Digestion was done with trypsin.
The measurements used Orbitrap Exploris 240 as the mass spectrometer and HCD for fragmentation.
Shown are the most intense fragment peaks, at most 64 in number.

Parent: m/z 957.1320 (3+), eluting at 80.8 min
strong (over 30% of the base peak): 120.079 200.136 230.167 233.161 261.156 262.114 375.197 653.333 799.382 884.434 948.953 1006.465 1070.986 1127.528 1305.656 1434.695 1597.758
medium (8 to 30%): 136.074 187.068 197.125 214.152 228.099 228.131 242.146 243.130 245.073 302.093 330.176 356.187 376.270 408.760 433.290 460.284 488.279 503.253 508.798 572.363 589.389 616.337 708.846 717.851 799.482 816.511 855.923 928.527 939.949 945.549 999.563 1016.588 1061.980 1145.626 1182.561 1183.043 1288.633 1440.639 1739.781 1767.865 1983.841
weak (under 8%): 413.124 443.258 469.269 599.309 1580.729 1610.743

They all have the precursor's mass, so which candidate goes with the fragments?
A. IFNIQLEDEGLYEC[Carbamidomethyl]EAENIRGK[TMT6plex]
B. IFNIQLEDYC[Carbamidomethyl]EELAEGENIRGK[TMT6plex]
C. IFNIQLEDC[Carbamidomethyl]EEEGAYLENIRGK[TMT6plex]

Option A. b and y ions that find a matching peak: 26 for A, 14 for B and 14 for C.

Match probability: 0.99
Assignments:
120.079,Imm-F
136.074,Imm-Y
187.068,internal EG
200.136,internal NI-CO
214.152,internal IQ-CO
228.131,internal NI
230.167,tag ion
233.161,a2
242.146,internal IQ
243.130,internal LE
245.073,internal ED
261.156,b2
262.114,internal FN
302.093,internal DEG
356.187,internal NIQ
375.197,b3
376.270,y1
408.760,y5^2
433.290,y2
460.284,a4
469.269,internal NIQL
488.279,b4
503.253,internal FNIQ
508.798,y7^2
572.363,y3-NH3
589.389,y3
599.309,b5-NH3
616.337,b5
653.333,y9^2
708.846,y10-H2O^2
717.851,y10^2
799.382,y11^2
799.482,y5-NH3
816.511,y5
855.923,y12^2
884.434,y13^2
928.527,y6-NH3
939.949,y14-H2O^2
945.549,y6
948.953,y14^2
999.563,y7-NH3
1006.465,y15^2
1016.588,y7
1061.980,y16-H2O^2
1070.986,y16^2
1127.528,y17^2
1145.626,y8
1182.561,y18-H2O^2
1183.043,y18-NH3^2
1288.633,y9-NH3
1305.656,y9
1434.695,y10
1580.729,y11-NH3
1597.758,y11
1767.865,y13